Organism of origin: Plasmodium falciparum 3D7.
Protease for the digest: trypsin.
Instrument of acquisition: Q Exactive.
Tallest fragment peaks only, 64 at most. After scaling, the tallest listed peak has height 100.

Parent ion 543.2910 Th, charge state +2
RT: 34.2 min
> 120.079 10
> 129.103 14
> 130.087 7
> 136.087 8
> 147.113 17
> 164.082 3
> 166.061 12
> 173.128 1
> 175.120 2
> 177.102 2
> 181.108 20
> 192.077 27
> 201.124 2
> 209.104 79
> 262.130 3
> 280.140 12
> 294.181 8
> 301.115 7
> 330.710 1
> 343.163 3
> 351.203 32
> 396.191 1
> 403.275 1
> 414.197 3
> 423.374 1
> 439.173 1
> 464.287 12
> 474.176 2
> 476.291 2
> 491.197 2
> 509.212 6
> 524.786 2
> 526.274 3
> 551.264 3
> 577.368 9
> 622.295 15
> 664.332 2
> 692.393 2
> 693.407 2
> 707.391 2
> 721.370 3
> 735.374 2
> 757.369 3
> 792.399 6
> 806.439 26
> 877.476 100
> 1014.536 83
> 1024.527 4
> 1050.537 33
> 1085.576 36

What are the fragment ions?
y1: 147.113
y2: 294.181
y3: 351.203
y4: 464.287
y5: 577.368
y6: 692.393
y7: 806.439
y8: 877.476
y9: 1014.536
b2: 209.104
b3: 280.140
b5: 509.212
b6: 622.295
b7: 735.374
b8: 792.399
y1-18: 129.103
y1-17: 130.087
b3-18: 262.130
b5-18: 491.197
a2: 181.108
precursor: 1085.576
int AND: 301.115
int NDL: 343.163
int ANDL: 414.197
Imm-F: 120.079

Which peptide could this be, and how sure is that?
AHANDLIGFK
Probability: 99%

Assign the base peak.
The identity of the m/z 877.476 peak is y8: the last 8 residues (ANDLIGFK), charge 1+.

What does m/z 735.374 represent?
m/z: 735.374 | Ion: b7 | Description: the first 7 residues (AHANDLI), charge 1+

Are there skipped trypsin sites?
Missed cleavages: none.